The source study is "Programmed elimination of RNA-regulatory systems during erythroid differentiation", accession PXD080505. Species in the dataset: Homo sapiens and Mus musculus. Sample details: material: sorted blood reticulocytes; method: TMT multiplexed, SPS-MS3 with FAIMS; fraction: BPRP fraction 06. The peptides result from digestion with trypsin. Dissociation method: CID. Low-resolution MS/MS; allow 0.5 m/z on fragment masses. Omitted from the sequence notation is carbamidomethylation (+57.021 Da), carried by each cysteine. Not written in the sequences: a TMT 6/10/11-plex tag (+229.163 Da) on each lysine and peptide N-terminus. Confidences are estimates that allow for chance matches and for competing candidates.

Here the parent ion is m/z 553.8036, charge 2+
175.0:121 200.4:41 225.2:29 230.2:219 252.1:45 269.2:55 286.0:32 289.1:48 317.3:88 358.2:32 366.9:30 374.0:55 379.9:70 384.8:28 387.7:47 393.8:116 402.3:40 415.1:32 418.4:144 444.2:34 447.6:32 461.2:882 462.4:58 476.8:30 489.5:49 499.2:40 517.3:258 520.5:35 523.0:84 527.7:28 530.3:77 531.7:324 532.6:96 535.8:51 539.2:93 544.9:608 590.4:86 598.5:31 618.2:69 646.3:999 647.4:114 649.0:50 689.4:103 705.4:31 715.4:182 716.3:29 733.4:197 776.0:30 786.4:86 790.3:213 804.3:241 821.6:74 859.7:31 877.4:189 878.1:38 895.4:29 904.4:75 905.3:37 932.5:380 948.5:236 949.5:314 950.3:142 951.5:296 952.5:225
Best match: STVESAQR, 0.99
Modified residues: only the fixed ones; Explained intensity: 58%; Bond coverage: 7 of 7; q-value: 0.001; Organism: Mus musculus; Termini: one end was not made by the enzyme; Order taken from the database: none
Fragment annotation:
ion	m/z
y1 +R	175.0
y3 +AQ	374.0
y4 +S	461.2
y5 +E	590.4
y6 +V	689.4
y7 +T	790.3
b1 +S	317.3
b2 +T	418.4
b3 +V	517.3
b4 +E	646.3
b5 +S	733.4
b6 +A	804.3
b7 +Q	932.5
y4-NH3	444.2
b3-H2O	499.2
b5-H2O	715.4
b6-H2O	786.4
a1	289.1
a5	705.4
p-H2O^2+	544.9
y4 M+1	462.4
b4 M+1	647.4
b5-H2O M+1	716.3